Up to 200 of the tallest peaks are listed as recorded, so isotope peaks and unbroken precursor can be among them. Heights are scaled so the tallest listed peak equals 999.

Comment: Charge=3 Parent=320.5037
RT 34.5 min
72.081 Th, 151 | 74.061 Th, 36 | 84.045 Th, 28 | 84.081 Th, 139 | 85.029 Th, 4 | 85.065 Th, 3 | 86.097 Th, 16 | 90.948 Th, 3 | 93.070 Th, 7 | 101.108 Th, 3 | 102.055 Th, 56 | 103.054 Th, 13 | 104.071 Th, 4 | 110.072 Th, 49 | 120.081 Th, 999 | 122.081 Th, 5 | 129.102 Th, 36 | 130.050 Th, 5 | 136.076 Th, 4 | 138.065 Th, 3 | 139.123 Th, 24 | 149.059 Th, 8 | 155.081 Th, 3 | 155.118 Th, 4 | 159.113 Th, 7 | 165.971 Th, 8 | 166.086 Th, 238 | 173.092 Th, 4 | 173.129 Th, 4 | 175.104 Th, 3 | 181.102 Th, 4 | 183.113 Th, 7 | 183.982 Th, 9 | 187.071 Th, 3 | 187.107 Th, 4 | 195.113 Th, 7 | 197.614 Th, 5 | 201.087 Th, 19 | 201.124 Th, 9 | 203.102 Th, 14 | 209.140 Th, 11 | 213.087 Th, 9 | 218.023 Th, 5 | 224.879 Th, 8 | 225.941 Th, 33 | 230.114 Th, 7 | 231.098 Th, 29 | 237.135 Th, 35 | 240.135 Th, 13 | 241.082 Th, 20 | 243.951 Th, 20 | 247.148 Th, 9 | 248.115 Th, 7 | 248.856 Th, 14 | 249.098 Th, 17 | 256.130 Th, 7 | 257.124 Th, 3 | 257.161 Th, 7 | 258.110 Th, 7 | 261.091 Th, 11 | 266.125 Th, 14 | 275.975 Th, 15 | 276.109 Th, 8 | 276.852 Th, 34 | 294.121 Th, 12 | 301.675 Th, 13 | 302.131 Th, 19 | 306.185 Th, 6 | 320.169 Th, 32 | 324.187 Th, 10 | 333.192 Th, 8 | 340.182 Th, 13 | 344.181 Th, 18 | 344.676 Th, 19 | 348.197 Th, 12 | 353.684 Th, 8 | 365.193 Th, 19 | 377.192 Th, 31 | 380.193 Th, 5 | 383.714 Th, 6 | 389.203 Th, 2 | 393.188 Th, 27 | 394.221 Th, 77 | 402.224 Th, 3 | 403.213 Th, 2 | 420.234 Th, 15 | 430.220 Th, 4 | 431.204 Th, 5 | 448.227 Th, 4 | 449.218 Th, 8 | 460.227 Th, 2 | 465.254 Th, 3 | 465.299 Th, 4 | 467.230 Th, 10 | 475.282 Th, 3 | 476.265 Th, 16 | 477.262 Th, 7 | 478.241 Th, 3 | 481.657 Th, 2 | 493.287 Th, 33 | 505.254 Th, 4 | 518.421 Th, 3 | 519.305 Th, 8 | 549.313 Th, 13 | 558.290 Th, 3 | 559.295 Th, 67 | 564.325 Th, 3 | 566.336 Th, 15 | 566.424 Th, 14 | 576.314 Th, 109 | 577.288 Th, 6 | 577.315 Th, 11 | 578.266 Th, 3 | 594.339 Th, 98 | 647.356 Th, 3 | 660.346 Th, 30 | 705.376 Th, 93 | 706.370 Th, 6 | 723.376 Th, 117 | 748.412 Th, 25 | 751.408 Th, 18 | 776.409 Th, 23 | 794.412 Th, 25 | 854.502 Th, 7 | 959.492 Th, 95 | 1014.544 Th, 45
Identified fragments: 166.086 -> y1; 257.161 -> b2; 394.221 -> b3; 197.614 -> b3^2; 493.287 -> b4; 247.148 -> b4^2; 594.339 -> b5; 723.376 -> b6; 794.412 -> b7; 240.135 -> b2-NH3; 120.081 -> b2-H2O^2; 377.192 -> b3-NH3; 475.282 -> b4-H2O; 476.265 -> b4-NH3; 705.376 -> b6-H2O; 353.684 -> b6-NH3^2; 776.409 -> b7-H2O; 389.203 -> b7-NH3^2; 101.108 -> a1; 566.336 -> a5; 959.492 -> prec; 173.092 -> internal EA-CO; 173.129 -> internal VT-CO; 183.113 -> internal VT-H2O; 201.087 -> internal EA; 201.124 -> internal VT; 203.102 -> internal TE-CO; 209.140 -> internal HV-CO; 213.087 -> internal TE-H2O; 231.098 -> internal TE; 237.135 -> internal HV; 266.125 -> internal QH; 365.193 -> internal QHV; 72.081 -> immonium V; 74.061 -> immonium T; 84.045 -> immonium E-H2O; 84.081 -> immonium K-NH3; 102.055 -> immonium E; 110.072 -> immonium H
Call: KQHVTEAF (almost certain, 99%)
Modified residues: none | Formula: C43H66N12O13 | Theoretical neutral mass: 958.4872 Da | Intensity explained: 71% | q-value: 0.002 | Organism: Homo sapiens | Observed mass: 958.489 Da | Stretches of unproven order: K1-Q2

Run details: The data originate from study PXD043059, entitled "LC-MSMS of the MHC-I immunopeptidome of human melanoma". Taxonomy: Homo sapiens. Recorded for this sample: extract: MHC class I immunoprecipitated peptides. A protease was not used on the sample before the peptides were measured. The data come from orbitrap.